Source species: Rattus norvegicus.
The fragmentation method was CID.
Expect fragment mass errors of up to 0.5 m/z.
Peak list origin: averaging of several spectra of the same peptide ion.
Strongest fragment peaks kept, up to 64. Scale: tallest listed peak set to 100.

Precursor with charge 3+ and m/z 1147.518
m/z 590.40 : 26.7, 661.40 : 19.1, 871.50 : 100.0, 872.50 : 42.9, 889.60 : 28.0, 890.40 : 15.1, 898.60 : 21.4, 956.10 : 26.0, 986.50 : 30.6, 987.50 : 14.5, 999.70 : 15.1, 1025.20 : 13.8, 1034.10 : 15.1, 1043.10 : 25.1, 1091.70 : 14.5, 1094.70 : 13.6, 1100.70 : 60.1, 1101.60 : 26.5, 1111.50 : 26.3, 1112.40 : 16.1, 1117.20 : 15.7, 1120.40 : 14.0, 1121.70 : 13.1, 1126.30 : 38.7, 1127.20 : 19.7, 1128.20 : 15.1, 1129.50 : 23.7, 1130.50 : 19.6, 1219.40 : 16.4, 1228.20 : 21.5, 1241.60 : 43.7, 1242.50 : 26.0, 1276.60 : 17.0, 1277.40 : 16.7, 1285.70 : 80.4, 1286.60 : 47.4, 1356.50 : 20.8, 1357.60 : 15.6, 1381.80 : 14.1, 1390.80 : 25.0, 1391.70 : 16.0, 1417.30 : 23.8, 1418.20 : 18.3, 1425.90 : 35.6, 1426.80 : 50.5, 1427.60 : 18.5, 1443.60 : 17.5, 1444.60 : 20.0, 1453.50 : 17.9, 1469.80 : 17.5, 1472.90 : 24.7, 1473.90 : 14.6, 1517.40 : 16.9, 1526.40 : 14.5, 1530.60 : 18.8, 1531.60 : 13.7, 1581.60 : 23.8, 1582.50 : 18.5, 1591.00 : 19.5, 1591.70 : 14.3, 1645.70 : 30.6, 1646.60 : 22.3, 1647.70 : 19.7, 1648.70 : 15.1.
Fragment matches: 590.40 = y(5) | 661.40 = y(6) | 871.50 = y(8) | 872.50 = y(8) iso1 | 889.60 = b(16)-H2O++ | 898.60 = b(16)++ | 956.10 = b(17)++ | 986.50 = y(9) | 987.50 = y(9) iso1 | 999.70 = b(18)++ | 1034.10 = b(19)-H2O++ | 1043.10 = b(19)++ | 1100.70 = b(20)++ | 1111.50 = y(21)++ | 1219.40 = b(11) | 1228.20 = b(23)++ | 1241.60 = y(12) | 1242.50 = y(12) iso1 | 1276.60 = b(24)-H2O++ | 1285.70 = b(24)++ | 1356.50 = y(13) | 1357.60 = y(13) iso1 | 1381.80 = b(26)-H2O++ | 1390.80 = b(26)++ | 1417.30 = b(27)-H2O++ | 1425.90 = b(27)++ | 1443.60 = y(14) | 1444.60 = y(27)++ | 1453.50 = b(13) | 1469.80 = b(28)++ | 1472.90 = y(28)++ | 1526.40 = b(29)++ | 1530.60 = y(15) | 1531.60 = y(15) iso1 | 1581.60 = b(14) | 1582.50 = b(14) iso1 | 1591.00 = b(30)++ | 1645.70 = y(16) | 1646.60 = y(16) iso1
Candidate: SDFFGPSQEHSAYQTIDSSDSPADPLASLENK
Estimated confidence: near certain, 99%
Formula: C148H218N38O57; Share of listed intensity explained: 67%; Protein match: Type-1 angiotensin II receptor-associated protein (Agtrap, Q642A2); Residues: 121-152; Protein's organism: Rattus norvegicus; Stretches of unproven order: S1-F4, P6-S11, A12-Y13, T15-I16, S21-A23, P25-L26, N31-K32